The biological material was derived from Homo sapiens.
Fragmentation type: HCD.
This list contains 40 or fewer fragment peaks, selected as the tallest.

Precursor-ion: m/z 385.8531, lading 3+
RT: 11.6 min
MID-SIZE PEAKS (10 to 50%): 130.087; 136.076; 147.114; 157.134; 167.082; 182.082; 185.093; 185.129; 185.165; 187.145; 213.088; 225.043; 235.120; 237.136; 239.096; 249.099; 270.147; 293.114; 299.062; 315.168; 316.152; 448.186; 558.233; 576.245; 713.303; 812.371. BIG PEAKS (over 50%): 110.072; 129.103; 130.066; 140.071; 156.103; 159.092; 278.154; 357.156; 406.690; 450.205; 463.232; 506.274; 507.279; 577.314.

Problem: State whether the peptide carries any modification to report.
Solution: No modification to report.

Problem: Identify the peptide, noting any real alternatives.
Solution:
* ETIVHQHEY (99%)

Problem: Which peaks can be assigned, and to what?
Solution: 110.072 [imm H] | 136.076 [imm Y] | 182.082 [y1+] | 213.088 [b2-H2O+] | 293.114 [y2-H2O+] | 357.156 [y5++] | 406.690 [y6++] | 448.186 [y3+] | 463.232 [y7++] | 558.233 [y4-H2O+] | 576.245 [y4+] | 713.303 [y5+] | 812.371 [y6+]

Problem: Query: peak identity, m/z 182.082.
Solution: m/z 182.082 = y1+; the last residue (Y), charge 1+.